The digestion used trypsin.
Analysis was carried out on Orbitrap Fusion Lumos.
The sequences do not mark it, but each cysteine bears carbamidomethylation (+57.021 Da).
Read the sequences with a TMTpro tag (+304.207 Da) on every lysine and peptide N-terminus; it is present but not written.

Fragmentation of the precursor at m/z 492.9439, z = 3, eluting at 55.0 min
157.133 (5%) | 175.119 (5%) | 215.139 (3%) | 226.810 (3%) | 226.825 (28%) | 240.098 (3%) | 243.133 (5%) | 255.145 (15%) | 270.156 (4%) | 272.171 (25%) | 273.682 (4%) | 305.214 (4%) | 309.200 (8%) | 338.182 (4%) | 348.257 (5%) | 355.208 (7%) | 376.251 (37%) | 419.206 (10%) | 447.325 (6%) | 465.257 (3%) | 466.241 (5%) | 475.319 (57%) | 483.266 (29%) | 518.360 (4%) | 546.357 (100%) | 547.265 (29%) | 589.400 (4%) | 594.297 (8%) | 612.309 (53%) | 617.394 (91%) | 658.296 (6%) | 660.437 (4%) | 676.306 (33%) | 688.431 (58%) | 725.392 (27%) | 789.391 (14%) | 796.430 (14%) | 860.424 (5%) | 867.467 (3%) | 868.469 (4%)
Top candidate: AVAAALEQM[+15.9949]PR
Confidence: confident, 99%
Could also be: none close
Chemical formula: C57[13C]7H110N16[15N]2O19S
Monoisotopic mass: 1475.8091 Da
Intensity explained: 90%
Bond coverage: 10 of 10
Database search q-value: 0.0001
Residues whose order the peaks leave open: none
Peaks accounted for:
y1 175.12
int(LE-28) 215.14
int(LE) 243.13
y2-17 255.15
y2 272.17
tag ion 305.21
a1 348.26
y3-64 355.21
b1 376.25
y3 419.21
a2 447.33
y8^2 466.24
b2 475.32
y4-64 483.27
a3 518.36
b3 546.36
y4 547.27
a4 589.40
y5-64 612.31
b4 617.39
y5-18 658.30
a5 660.44
y5 676.31
b5 688.43
y6-64 725.39
y6 789.39
y7-64 796.43
y7 860.42
y8-64 867.47